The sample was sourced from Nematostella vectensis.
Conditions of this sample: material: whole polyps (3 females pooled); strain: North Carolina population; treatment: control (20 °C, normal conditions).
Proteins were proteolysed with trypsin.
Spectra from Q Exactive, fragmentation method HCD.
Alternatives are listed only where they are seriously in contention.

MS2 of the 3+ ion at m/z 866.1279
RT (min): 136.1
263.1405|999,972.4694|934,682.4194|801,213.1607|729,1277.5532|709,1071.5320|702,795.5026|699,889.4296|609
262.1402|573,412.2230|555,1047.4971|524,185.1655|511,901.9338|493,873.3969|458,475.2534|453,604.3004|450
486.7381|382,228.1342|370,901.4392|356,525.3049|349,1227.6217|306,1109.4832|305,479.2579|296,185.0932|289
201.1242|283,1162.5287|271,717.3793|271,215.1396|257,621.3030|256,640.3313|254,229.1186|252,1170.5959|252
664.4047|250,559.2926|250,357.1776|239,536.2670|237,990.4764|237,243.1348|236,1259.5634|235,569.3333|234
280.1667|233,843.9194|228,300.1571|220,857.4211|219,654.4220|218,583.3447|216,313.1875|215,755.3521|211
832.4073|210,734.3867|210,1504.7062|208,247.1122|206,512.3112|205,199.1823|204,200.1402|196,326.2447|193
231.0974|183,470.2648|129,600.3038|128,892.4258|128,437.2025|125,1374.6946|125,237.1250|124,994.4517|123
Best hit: IVLEGLGIPSLNIDDGTGDIENVDK, probability 0.90
PTMs: none
Formula: C112H186N28O42
Precursor error: +13.1 ppm
Cleavages seen: 16 of 24
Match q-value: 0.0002
Protein: Purine nucleoside phosphorylase (NEMVEDRAFT_v1g120633, A7SJJ1)
Organism: Nematostella vectensis
Peak assignments:
  972.4694 y9-H2O
  682.4194 b7
  213.1607 b2
  1277.5532 y12
  1071.5320 y21++
  795.5026 b8
  889.4296 y8
  262.1402 y2
  412.2230 internal-PSLN
  1047.4971 y10
  185.1655 a2
  901.9338 y17++ 13C
  475.2534 y4
  604.3004 y5
  486.7381 y9-H2O++
  228.1342 internal-LN
  901.4392 y17++
  525.3049 internal-PSLNI
  185.0932 internal-PS
  201.1242 internal-SL
  1162.5287 y11
  717.3793 y6
  215.1396 internal-LE-CO
  640.3313 internal-PSLNID
  229.1186 internal-ID
  664.4047 b7-H2O
  357.1776 internal-IEN
  990.4764 y9
  243.1348 internal-LE
  300.1571 internal-LEG
  654.4220 a7
  832.4073 y7
  512.3112 b5
  200.1402 internal-LN-CO
  326.2447 b3
  892.4258 y17-H2O++